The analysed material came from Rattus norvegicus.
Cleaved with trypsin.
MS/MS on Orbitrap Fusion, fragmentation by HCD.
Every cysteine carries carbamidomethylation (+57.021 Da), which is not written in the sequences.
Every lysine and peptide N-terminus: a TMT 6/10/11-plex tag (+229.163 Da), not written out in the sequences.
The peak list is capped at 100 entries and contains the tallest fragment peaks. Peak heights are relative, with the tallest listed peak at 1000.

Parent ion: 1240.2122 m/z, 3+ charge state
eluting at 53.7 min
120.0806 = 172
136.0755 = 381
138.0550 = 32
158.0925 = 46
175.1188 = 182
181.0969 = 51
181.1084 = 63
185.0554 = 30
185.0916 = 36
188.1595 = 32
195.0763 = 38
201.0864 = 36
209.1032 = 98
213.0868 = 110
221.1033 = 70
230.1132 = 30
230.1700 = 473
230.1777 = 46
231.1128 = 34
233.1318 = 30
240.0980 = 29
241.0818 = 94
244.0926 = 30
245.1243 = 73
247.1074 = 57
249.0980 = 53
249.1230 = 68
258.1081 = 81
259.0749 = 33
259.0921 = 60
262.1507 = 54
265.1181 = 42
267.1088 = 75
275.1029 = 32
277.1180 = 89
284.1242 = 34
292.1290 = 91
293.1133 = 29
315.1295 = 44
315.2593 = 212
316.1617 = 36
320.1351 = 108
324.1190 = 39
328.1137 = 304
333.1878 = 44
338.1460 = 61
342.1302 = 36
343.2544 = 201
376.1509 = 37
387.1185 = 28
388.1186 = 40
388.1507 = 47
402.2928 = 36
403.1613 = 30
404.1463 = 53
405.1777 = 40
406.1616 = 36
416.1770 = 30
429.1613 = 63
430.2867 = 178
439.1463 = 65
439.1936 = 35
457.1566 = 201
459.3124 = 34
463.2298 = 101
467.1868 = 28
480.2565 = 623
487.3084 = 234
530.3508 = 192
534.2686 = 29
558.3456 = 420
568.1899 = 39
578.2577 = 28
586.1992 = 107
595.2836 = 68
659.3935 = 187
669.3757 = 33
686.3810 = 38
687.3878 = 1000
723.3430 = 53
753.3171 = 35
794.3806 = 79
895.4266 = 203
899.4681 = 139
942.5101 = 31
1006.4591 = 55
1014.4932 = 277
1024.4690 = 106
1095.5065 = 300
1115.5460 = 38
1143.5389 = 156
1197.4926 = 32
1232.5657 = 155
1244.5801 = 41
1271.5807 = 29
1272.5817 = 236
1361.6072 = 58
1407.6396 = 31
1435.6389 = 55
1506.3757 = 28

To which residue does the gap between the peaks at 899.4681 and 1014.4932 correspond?
A residue mass of 115.0269, that of aspartate (D), matches the observed gap of 115.0251.

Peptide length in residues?
30 residues in total.

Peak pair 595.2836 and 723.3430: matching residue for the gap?
Difference 128.0594, in line with glutamine (Q) (residue mass 128.0586).

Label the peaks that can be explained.
120.0806 [F immonium] | 136.0755 [Y immonium] | 158.0925 [y1-NH3] | 175.1188 [y1] | 181.1084 [internal HA-CO] | 185.0916 [internal PD-CO] | 201.0864 [internal AE] | 209.1032 [internal HA] | 213.0868 [internal PD] | 230.1132 [internal QE-CO] | 230.1700 [intact tag] | 240.0980 [internal QE-H2O] | 241.0818 [internal EE-H2O] | 244.0926 [internal QD] | 245.1243 [y2-NH3] | 249.0980 [internal EH-H2O] | 249.1230 [internal EF-CO] | 258.1081 [internal QE] | 259.0921 [internal EE] | 262.1507 [y2] | 265.1181 [internal EY-CO] | 267.1088 [internal EH] | 275.1029 [internal EY-H2O] | 277.1180 [internal EF] | 292.1290 [internal YQ] | 293.1133 [internal EY] | 315.1295 [internal AQD] | 315.2593 [a1] | 316.1617 [y3-NH3] | 320.1351 [internal EHA-H2O] | 324.1190 [internal EPD-H2O] | 328.1137 [internal PDD] | 333.1878 [y3] | 338.1460 [internal EHA] | 342.1302 [internal EPD] | 343.2544 [b1] | 388.1507 [internal EFE-H2O] | 402.2928 [a2] | 405.1777 [internal QEF] | 406.1616 [internal EFE] | 416.1770 [internal TAQD] | 430.2867 [b2] | 439.1936 [internal HAET] | 457.1566 [internal EPDD] | 459.3124 [a3] | 463.2298 [y4-NH3] | 467.1868 [internal EHAE] | 480.2565 [y4] | 487.3084 [b3] | 530.3508 [a4] | 558.3456 [b4] | 578.2577 [y5-NH3] | 586.1992 [internal PDDEE] | 595.2836 [y5] | 659.3935 [a5] | 669.3757 [b5-H2O] | 687.3878 [b5] | 723.3430 [y6] | 794.3806 [y7] | 895.4266 [y8] | 899.4681 [b7] | 1006.4591 [y9-H2O] | 1014.4932 [b8] | 1024.4690 [y9] | 1095.5065 [y10] | 1115.5460 [a9] | 1143.5389 [b9] | 1232.5657 [y11] | 1244.5801 [a10] | 1272.5817 [b10] | 1361.6072 [y12] | 1407.6396 [a11] | 1435.6389 [b11]

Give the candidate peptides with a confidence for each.
LSGAEPDDEEYQEFEEM[Oxidation]LEHAETAQDFASR (0.99)

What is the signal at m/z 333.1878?
What appears at m/z 333.1878 is y3, namely the last 3 residues (ASR), charge 1+.

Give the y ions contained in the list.
y1, y2, y3, y4, y5, y6, y7, y8, y9, y10, y11 and y12.

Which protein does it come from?
Vacuole membrane protein 1 (Vmp1, Q91ZQ0), residues 214 to 243.